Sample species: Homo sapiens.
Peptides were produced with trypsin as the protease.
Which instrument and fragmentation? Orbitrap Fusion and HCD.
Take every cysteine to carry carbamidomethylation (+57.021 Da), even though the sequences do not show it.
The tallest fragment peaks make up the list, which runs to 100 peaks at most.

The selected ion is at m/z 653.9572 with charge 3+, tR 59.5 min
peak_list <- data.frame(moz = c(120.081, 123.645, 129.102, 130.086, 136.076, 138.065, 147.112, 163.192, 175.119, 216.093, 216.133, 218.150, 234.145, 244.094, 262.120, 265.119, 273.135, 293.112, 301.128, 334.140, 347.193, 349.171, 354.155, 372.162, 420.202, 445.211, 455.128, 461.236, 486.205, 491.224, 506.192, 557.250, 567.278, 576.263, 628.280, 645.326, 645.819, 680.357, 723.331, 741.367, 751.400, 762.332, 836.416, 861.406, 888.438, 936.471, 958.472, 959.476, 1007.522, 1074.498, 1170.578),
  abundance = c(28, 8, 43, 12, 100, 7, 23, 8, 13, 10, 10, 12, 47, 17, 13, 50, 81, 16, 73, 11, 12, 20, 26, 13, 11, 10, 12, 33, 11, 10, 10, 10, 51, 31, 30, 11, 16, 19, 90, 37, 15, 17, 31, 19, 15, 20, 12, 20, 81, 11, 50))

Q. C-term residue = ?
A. K (lysine).

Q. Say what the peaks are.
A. 120.081 Imm-F; 129.102 y1-H2O; 130.086 y1-NH3; 136.076 Imm-Y; 147.112 y1; 218.150 y2; 265.119 a2; 293.112 b2; 347.193 y3; 354.155 b6²⁺; 461.236 y4; 506.192 FDNE internal; 576.263 y5; 723.331 y6; 836.416 y7

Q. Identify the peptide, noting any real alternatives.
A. {"YEDNKGSNDTIFDNEAK": 0.99}

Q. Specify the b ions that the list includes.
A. b2 and b6.

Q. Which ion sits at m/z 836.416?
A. m/z 836.416 represents y7, namely the last 7 residues (IFDNEAK), charge 1+.